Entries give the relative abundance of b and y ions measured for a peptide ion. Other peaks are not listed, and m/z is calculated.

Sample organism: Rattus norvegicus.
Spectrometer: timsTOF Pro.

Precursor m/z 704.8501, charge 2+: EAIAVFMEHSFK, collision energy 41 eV
381.213   1.00 "y_3";
925.424   0.93 "y_7";
647.315   0.65 "y_5";
314.171   0.58 "b_3";
484.277   0.43 "b_5";
518.272   0.42 "y_4";
1024.492   0.38 "y_8";
385.208   0.33 "b_4";
1095.529   0.23 "y_9";
778.355   0.21 "y_6"

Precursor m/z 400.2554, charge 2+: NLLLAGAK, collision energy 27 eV
228.134   1.00 "b_2";
572.377   0.66 "y_6";
459.293   0.60 "y_5";
685.461   0.54 "y_7";
582.361   0.45 "b_6";
341.218   0.43 "b_3";
275.171   0.43 "y_3";
346.208   0.40 "y_4";
454.302   0.27 "b_4"

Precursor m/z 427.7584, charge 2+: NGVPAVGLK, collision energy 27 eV
584.377   1.00 "y_6";
683.445   0.23 "y_7";
317.218   0.18 "y_3";
740.466   0.16 "y_8";
487.324   0.12 "y_5";
271.140   0.12 "b_3";
416.287   0.06 "y_4"

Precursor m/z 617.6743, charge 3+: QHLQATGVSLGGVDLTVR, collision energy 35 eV
816.457   1.00 "y_8";
461.741   0.88 "b_9++";
488.319   0.62 "y_4";
408.732   0.60 "y_8++";
736.374   0.59 "b_7";
759.436   0.54 "y_7";
929.541   0.51 "y_9";
603.346   0.50 "y_5";
922.474   0.44 "b_9";
835.442   0.42 "b_8";
379.209   0.42 "b_3";
702.414   0.40 "y_6";
679.352   0.38 "b_6";
507.267   0.38 "b_4";
578.305   0.31 "b_5";
1016.573   0.30 "y_10";
546.793   0.26 "b_11++"

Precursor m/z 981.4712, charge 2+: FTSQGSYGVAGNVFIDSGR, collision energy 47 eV
249.123   1.00 "b_2";
547.283   0.89 "y_5";
319.172   0.74 "y_3";
694.352   0.54 "y_6";
1169.522   0.49 "b_12";
434.199   0.48 "y_4";
771.331   0.38 "b_7";
232.140   0.37 "y_2";
793.420   0.35 "y_7";
1643.770   0.35 "b_16";
1035.522   0.30 "y_10";
1134.590   0.30 "y_11";
608.267   0.29 "b_6";
1191.612   0.29 "y_12";
828.352   0.27 "b_8";
964.485   0.26 "y_9";
1498.729   0.26 "y_15"